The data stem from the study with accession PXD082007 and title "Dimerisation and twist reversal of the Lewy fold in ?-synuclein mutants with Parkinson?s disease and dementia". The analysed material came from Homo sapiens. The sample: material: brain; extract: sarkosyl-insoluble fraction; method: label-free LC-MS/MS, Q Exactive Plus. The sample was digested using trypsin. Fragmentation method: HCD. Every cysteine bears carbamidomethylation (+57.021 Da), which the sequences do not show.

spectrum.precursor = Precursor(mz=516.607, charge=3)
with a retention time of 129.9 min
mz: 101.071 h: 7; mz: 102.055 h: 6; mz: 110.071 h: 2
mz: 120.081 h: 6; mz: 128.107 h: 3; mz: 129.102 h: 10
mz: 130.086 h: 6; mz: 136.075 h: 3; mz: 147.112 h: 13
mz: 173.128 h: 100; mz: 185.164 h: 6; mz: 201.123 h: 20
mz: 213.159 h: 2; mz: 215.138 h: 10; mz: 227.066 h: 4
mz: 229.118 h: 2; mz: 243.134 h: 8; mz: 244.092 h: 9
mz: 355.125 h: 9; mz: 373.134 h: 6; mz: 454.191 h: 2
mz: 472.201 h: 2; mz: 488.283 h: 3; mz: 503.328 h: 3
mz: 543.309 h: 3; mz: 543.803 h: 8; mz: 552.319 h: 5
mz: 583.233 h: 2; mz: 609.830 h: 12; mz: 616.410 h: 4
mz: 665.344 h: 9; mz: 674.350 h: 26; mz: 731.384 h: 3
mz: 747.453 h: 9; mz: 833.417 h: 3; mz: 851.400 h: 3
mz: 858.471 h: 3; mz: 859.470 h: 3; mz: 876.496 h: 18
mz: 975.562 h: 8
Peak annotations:
147.112,y1 +K
503.328,y4 +RTV
616.410,y5 +L
747.453,y6 +M
876.496,y7 +E
975.562,y8 +V
488.283,y8++
552.319,y9++ +Q
609.830,y10++ +D
674.350,y11++ +E
201.123,b2 +SL
129.102,y1-H2O
130.086,y1-NH3
859.470,y7-NH3
543.309,y9-H2O++
543.803,y9-NH3++
665.344,y11-H2O++
173.128,a2
215.138,int(LE-CO)
229.118,int(VE)
243.134,int(LE)
244.092,int(DQ)
355.125,int(EDQ-H2O)
373.134,int(EDQ)
472.201,int(EDQV)
101.071,Imm-Q
102.055,Imm-E
Ranking:
1. SLEDQVEMLRTVK | 0.99
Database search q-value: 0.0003
Protein match: Glucosidase 2 subunit beta (PRKCSH, P14314)
Location: 168-180
Organism: Homo sapiens
Neutral mass: 1546.799 Da